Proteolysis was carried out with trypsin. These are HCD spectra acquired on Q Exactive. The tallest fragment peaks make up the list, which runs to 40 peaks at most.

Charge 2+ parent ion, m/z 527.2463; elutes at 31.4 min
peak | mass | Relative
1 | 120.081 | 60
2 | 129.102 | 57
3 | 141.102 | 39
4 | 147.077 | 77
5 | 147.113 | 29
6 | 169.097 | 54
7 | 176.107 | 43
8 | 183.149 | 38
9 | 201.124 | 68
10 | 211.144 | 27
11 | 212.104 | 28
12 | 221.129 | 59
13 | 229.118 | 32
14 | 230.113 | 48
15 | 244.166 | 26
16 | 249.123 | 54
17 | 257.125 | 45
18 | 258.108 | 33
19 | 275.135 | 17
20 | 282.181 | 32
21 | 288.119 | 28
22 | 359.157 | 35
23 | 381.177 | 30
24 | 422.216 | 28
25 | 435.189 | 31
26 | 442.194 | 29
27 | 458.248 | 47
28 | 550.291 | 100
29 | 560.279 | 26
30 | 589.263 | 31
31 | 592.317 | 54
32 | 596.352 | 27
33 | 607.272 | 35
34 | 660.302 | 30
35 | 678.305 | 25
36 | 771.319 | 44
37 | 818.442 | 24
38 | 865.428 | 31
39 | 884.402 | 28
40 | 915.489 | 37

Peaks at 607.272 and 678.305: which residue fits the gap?
Gap: 71.033 | Match: alanine (A) | Residue mass: 71.037

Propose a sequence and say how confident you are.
{"FTADTAATQGA": "99%"}

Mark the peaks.
147.077 -> y2; 120.081 -> imm(F); 221.129 -> a2; 249.123 -> b2; 257.125 -> y3-H2O; 359.157 -> y4-NH3; 607.272 -> b6; 258.108 -> y3-NH3; 589.263 -> b6-H2O; 435.189 -> b4; 660.302 -> b7-H2O; 288.119 -> int. TAD; 678.305 -> b7; 275.135 -> y3

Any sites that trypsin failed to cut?
There are none.